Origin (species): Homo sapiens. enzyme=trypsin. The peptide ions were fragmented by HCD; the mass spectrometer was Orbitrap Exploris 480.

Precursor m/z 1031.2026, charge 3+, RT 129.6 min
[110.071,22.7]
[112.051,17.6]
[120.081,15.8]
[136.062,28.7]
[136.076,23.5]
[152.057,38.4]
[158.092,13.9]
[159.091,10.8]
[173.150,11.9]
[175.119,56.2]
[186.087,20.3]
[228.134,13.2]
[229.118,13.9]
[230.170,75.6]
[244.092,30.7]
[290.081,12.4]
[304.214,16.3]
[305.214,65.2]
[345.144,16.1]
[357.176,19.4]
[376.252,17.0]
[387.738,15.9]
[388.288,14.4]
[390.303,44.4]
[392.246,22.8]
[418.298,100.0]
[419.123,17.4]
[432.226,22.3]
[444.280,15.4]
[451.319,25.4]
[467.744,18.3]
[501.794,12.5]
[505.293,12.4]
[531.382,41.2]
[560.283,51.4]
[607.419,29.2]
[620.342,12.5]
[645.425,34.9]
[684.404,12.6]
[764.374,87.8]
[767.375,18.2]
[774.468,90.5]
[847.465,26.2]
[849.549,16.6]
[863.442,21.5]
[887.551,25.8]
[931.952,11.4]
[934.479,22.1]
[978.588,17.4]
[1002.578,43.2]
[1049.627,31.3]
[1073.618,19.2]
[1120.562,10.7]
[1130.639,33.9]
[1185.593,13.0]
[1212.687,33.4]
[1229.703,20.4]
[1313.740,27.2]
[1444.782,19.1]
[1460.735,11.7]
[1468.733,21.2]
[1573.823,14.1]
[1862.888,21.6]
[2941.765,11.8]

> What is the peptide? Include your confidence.
(+304.21)-ILNEIDAGVC(+57.02)EEMTYAEIEK(+304.21)R
Confidence: high

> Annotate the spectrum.
418.30: b1 | 774.47: b4 | 305.21: intact tag | 175.12: y1 | 390.30: a1 | 1002.58: b6 | 531.38: b2 | 645.43: b3 | 1130.64: b8 | 1212.69: y7 | 1049.63: y6 | 244.09: internal NE | 607.42: y2 | 1313.74: y8 | 887.55: b5 | 136.08: imm(Y) | 1862.89: y12 | 1229.70: b9 | 357.18: internal LNE | 1073.62: b7 | 1444.78: y9 | 978.59: y5 | 419.12: internal C(+57.02)EE | 849.55: y4 | 304.21: y2²⁺ | 1573.82: y10 | 229.12: internal ID | 158.09: y1-NH3 | 228.13: internal LN | 290.08: internal C(+57.02)E | 931.95: y12²⁺
Probably mixed in: (+304.21)-AEGSDVANAVLDGADC(+57.02)IM(+15.99)LSGETAK(+304.21)GDYPLEAVR/4 at m/z 1030.52, with 505.29: b2 | 684.40: y6 | 764.37: b5 | 847.47: y7 | 863.44: b6 | 934.48: b7